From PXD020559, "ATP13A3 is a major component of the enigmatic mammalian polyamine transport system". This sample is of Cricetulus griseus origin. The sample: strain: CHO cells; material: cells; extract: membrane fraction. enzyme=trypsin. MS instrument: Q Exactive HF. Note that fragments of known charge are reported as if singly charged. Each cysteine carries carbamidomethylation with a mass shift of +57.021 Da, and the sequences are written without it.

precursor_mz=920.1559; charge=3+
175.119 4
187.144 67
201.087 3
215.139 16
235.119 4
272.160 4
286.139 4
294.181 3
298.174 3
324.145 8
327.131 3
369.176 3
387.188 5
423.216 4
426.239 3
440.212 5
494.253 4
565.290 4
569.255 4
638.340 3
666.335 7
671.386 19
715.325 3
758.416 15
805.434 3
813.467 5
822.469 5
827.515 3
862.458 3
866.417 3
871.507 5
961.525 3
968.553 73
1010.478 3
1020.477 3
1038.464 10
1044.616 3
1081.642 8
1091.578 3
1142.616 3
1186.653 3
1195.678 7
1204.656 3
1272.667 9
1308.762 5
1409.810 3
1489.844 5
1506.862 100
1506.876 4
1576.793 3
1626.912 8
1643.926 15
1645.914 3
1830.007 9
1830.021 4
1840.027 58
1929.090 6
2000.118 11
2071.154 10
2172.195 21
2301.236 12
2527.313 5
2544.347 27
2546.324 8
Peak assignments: 175.119 y1 | 671.386 y6 | 758.416 y7 | 871.507 y8 | 968.553 y9 | 1081.642 y10 | 1195.678 y11 | 1308.762 y12 | 1409.810 y13 | 1506.862 y14 | 1643.926 y15 | 822.469 y15++ | 1830.007 y16 | 1929.090 y17 | 2000.118 y18 | 2071.154 y19 | 2172.195 y20 | 2301.236 y21 | 1186.653 y22++ | 2544.347 y24 | 1272.667 y24++ | 215.139 b2 | 272.160 b3 | 387.188 b4 | 1489.844 y14-NH3 | 1626.912 y15-NH3 | 813.467 y15-H2O++ | 1142.616 y21-NH3++ | 2527.313 y24-NH3 | 369.176 b4-H2O | 440.212 b5-H2O | 569.255 b6-H2O | 187.144 a2 | 201.087 int. AE | 235.119 int. HP | 286.139 int. LGD | 298.174 int. PLS | 324.145 int. WH | 423.216 int. VWH | 494.253 int. AVWH
Proposed sequence: TLGDAETAAVWHPTLNLPLSPQGTIR - almost certain, 99%
Mods: none | Calculated monoisotopic mass: 2757.4450 Da | Mass error: +0.3 ppm | Share of listed intensity explained: 79% | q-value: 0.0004